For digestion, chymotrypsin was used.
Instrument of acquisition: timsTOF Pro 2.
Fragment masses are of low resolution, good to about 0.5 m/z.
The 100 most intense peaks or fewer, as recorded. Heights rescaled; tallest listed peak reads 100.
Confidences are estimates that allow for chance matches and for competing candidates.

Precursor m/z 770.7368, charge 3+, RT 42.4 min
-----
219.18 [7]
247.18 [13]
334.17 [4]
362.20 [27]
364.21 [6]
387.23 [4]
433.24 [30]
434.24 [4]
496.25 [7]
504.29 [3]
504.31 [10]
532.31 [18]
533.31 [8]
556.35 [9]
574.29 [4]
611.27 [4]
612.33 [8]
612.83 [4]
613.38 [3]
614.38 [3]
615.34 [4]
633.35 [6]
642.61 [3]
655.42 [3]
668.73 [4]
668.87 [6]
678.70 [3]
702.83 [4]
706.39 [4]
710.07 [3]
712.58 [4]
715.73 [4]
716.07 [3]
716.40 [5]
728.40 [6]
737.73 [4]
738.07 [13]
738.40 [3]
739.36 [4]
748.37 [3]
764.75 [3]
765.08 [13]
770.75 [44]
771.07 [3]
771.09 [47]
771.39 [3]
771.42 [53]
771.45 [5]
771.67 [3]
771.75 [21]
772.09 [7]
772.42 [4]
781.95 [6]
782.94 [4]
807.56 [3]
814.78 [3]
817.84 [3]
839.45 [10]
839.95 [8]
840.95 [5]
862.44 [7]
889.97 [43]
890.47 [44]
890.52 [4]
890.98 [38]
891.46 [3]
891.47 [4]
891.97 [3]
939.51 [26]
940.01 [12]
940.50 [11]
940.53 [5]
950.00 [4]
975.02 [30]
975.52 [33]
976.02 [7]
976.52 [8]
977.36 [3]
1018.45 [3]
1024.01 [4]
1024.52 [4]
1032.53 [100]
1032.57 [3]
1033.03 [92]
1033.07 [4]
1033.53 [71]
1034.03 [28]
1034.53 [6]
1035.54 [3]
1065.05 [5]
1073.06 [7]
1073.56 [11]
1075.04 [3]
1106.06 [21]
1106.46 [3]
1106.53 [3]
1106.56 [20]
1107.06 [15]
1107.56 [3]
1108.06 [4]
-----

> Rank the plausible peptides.
VFDAVTDIIIKENLKDC[Carbamidomethyl]GLF
Estimated probability: 99%

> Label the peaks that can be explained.
496.25: y4, 611.27: y5, 739.36: y6, 612.33: y10²⁺, 839.45: y14²⁺, 889.97: y15²⁺, 939.51: y16²⁺, 975.52: y17²⁺, 1032.53: y18²⁺, 1106.06: y19²⁺, 738.07: y19³⁺, 247.18: b2, 362.20: b3, 433.24: b4, 532.31: b5, 633.35: b6, 748.37: b7, 1073.56: b19²⁺, 219.18: a2, 334.17: a3, 504.31: a5, 765.08: parent-H2O³⁺, 434.24: b4+i, 533.31: b5+i

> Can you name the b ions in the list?
b2, b3, b4, b5, b6, b7 and b19.

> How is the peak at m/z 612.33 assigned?
m/z 612.33 = y10²⁺; the last 10 residues (KENLKDCGLF), charge 2+.

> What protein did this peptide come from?
Guanine nucleotide-binding protein G(t) subunit alpha-1 (GNAT1, P11488), residues 331 to 350 (other genes whose proteins hold it: 2).